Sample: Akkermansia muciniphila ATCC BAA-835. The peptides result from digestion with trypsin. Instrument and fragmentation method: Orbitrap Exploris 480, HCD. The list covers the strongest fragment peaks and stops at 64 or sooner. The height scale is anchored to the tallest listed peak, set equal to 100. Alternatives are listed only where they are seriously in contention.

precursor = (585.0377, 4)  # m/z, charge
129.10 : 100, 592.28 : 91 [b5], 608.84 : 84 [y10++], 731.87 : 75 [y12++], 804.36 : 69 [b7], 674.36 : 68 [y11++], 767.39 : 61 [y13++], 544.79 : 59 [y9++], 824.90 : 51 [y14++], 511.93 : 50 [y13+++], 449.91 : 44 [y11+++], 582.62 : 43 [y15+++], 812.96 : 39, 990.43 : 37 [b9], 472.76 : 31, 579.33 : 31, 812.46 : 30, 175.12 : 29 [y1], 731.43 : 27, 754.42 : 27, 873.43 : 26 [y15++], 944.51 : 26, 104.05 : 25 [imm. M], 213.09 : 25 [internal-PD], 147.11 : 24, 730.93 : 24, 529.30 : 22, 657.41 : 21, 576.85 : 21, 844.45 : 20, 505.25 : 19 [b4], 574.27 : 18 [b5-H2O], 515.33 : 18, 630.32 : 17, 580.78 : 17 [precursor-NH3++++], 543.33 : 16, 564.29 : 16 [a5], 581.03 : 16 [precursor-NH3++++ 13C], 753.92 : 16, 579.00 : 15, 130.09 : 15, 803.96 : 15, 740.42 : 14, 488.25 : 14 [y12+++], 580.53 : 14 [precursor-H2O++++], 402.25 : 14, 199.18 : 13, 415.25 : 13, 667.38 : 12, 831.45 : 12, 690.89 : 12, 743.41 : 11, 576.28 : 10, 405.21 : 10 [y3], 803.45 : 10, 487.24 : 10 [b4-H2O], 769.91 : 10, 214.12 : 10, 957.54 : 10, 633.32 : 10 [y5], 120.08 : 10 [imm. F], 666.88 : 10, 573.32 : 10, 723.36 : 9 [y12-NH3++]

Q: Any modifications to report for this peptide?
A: Nope.

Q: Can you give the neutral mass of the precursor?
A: 2336.122 Da; that is (m/z − 1.00728) times 4.

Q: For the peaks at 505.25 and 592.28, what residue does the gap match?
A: The difference is 87.03, which corresponds to serine (S), residue mass 87.03.

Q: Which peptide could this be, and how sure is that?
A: NRFSSPDADMKARVEEVTER
Confidence in the match: 99%
Alternatives: none